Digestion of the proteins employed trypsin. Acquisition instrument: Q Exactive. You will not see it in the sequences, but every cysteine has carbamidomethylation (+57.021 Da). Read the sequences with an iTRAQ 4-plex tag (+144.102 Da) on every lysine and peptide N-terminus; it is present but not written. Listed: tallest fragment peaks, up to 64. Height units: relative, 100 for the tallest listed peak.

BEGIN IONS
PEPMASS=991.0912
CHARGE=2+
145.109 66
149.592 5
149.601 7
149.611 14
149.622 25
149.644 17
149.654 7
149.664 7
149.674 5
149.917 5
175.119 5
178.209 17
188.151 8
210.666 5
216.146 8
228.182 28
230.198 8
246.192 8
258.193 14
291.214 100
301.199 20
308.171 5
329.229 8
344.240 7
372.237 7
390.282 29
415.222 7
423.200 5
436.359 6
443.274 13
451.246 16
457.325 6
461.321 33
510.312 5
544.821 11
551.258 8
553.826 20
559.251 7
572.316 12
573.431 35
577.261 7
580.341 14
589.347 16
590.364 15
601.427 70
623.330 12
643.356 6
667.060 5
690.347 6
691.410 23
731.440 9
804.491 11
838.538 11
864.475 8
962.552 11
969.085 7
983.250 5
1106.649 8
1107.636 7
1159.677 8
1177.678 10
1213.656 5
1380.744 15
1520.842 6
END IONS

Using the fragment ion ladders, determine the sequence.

Neutral precursor mass: 1980.168 Da, from m/z 991.0912 at charge 2+.

y series, reading in from the C-terminus, initial value water plus a proton (19.018):
y1 291.214: +272.196 = K(+144.10)
y2 390.282: +99.068 = V
y3 461.321: +71.039 = A
y4 590.364: +129.043 = E
y5 691.410: +101.046 = T
y6 804.491: +113.081 = L/I
y8 962.552: +158.061 = a gap, perhaps A + S, or G + T
y ion 1380.744: +418.192 = an open gap
Difference between MH+ and the last y ion: 600.43 = an open gap

The b ladder begins at 1.007 (a proton) and is read from the N-terminus:
b1 258.193: +257.186 = L/I with the terminal +144.10
b2 329.229: +71.036 = A
b3 601.427: +272.198 = K(+144.10)
b ion 1106.649: +505.222 = an open gap
b ion 1177.678: +71.029 = A
b ion 1520.842: +343.164 = an open gap
Final b -> MH+ less water: 442.32 = an open gap

Across the two ladders, b 1106.649 to the complement of y 962.552: 87.02 = S

These steps get as far as LAK(418.192 Da)SALTEAVK, leaving the gaps open. L is written for L/I.

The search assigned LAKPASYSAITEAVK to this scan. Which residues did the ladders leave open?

Gap 418.192 -> PASY (418.185)
The whole peptide comes to 1980.162 Da, against 1980.168 measured.

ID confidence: 0.99
Annotation: 291.214 = y1 | 390.282 = y2 | 461.321 = y3 | 590.364 = y4 | 691.410 = y5 | 804.491 = y6 | 962.552 = y8 | 1380.744 = y12 | 258.193 = b1 | 329.229 = b2 | 601.427 = b3 | 510.312 = b7++ | 1106.649 = b8 | 553.826 = b8++ | 1177.678 = b9 | 589.347 = b9++ | 1520.842 = b12 | 838.538 = b6-H2O | 544.821 = b8-H2O++ | 1159.677 = b9-H2O | 580.341 = b9-H2O++ | 230.198 = a1 | 573.431 = a3 | 344.240 = int(AK) | 577.261 = int(PASYSA) | 145.109 = cleaved tag